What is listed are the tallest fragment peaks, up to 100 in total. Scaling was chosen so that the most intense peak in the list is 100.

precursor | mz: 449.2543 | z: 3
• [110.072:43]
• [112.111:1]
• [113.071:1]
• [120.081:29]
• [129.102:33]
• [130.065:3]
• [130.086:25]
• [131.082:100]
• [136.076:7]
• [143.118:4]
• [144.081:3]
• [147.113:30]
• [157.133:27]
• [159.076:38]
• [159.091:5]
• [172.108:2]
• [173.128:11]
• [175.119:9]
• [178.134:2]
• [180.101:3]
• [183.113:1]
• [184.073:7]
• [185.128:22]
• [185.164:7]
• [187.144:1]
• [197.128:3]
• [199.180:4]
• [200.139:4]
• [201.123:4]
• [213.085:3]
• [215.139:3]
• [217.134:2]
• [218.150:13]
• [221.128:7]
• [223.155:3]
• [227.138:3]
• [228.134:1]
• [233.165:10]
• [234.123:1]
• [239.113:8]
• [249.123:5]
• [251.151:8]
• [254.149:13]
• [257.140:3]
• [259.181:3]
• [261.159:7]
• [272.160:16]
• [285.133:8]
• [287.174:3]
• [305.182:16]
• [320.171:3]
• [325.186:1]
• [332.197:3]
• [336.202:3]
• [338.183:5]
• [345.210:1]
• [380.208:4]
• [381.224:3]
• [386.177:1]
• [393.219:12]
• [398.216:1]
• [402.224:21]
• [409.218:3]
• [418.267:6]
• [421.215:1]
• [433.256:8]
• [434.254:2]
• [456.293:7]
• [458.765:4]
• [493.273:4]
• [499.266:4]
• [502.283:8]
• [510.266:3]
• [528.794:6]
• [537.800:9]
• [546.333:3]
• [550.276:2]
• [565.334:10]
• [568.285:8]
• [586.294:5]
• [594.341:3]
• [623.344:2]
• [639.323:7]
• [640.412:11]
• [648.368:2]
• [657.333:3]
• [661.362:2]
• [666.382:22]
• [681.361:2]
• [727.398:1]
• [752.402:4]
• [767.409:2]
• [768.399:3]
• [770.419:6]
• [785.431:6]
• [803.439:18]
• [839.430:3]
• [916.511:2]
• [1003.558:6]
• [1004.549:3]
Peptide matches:
1. SALASLHTFLSAK - very high, 99%
Calculated mass: 1344.7402 Da
Cleavages seen: 11 of 12
Protein: Uncharacterized protein (NCU07942, Q7S9X6)
Protein positions: 22-34
Order taken from the database: S1-A2
Ion assignments: {"110.072": "imm(H)", "120.081": "imm(F)", "129.102": "y1-18", "130.086": "y1-17", "131.082": "a2", "147.113": "y1", "157.133": "int. AL-28", "159.076": "b2", "185.128": "int. AL", "200.139": "y2-18", "201.123": "y2-17", "218.150": "y2", "221.128": "int. TF-28", "223.155": "int. LH-28", "233.165": "int. FL-28", "239.113": "int. HT", "249.123": "int. TF", "251.151": "int. LH", "254.149": "b3-18", "261.159": "int. FL", "272.160": "b3", "287.174": "y3-18", "305.182": "y3", "320.171": "int. SLH-18", "325.186": "b4-18", "338.183": "int. SLH", "393.219": "y7-18^2", "402.224": "y7^2", "409.218": "int. ASLH", "418.267": "y4", "458.765": "y8^2", "493.273": "y9-18^2", "499.266": "int. LHTF", "502.283": "y9^2", "528.794": "y10-18^2", "537.800": "y10^2", "565.334": "y5", "594.341": "y11^2", "648.368": "y6-18", "666.382": "y6", "785.431": "y7-18", "803.439": "y7", "1003.558": "y9"}

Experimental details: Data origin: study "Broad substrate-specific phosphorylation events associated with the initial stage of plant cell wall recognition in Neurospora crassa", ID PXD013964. The sample under study is from Neurospora crassa. Conditions of this sample: strain: FGSC 2489; genotype: wild type; medium: Vogel's salts, pre-grown on 2% sucrose; treatment: glucomannodextrins; dose: 2 mM; time: 2 minute. Enzymatic digestion was performed using trypsin. Acquired on Q Exactive.